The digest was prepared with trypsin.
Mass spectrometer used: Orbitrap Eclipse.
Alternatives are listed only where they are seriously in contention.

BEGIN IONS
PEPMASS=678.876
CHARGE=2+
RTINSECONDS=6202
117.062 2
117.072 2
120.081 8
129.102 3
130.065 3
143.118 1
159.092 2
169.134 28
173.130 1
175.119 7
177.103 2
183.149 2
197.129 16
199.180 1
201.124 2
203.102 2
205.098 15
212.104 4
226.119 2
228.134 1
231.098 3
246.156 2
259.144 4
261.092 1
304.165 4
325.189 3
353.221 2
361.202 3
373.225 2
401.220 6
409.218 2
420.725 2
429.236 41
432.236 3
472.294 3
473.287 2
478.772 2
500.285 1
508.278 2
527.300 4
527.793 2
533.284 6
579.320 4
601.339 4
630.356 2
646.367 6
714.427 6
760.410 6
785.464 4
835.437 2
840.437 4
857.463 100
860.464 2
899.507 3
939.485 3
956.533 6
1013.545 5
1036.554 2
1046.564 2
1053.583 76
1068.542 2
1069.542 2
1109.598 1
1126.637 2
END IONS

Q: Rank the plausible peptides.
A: FGVPVPNLTAWR, 99%

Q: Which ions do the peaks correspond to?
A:
- 175.119: y1
- 361.202: y2
- 432.236: y3
- 533.284: y4
- 646.367: y5
- 760.410: y6
- 857.463: y7
- 429.236: y7²⁺
- 956.533: y8
- 478.772: y8²⁺
- 1053.583: y9
- 527.300: y9²⁺
- 205.098: b2
- 304.165: b3
- 401.220: b4
- 500.285: b5
- 840.437: y7-NH3
- 420.725: y7-NH3²⁺
- 1036.554: y9-NH3
- 177.103: a2
- 373.225: a4
- 472.294: a5
- 169.134: internal-VP-CO
- 197.129: internal-VP
- 212.104: internal-PN
- 228.134: internal-NL
- 325.189: internal-PNL
- 353.221: internal-GVPV
- 120.081: imm. F
- 159.092: imm. W

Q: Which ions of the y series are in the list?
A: y1, y2, y3, y4, y5, y6, y7, y8 and y9.